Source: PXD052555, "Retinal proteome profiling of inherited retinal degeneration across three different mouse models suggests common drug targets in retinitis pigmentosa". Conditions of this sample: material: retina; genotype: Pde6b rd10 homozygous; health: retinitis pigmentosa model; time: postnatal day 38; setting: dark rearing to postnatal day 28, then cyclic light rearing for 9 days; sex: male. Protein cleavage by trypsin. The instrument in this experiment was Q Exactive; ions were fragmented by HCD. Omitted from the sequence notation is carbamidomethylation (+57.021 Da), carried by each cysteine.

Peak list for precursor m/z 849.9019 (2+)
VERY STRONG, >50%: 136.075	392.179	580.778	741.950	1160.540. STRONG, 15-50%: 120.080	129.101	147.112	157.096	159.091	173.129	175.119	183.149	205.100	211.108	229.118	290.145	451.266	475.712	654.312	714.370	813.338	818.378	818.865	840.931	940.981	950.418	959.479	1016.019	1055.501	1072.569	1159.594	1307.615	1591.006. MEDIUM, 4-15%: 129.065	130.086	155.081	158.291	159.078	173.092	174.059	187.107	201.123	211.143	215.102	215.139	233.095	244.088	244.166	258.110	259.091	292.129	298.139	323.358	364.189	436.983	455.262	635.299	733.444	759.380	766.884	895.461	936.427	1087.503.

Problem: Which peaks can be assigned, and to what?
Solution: y1 = 175.119, y3 = 451.266, y7 = 950.418, y7++ = 475.712, y9 = 1160.540, y9++ = 580.778, y10 = 1307.615, y10++ = 654.312, b2 = 229.118, b3 = 392.179, b2-H2O = 211.108, a2 = 201.123, a3 = 364.189, int. PI-CO = 183.149, int. PI = 211.143, F immonium = 120.080, Y immonium = 136.075

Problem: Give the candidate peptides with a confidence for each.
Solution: (+42.01)-SVYFPIHCSDYLR [99%]

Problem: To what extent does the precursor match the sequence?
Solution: Theory gives m/z 849.9009; the error is then +1.2 ppm.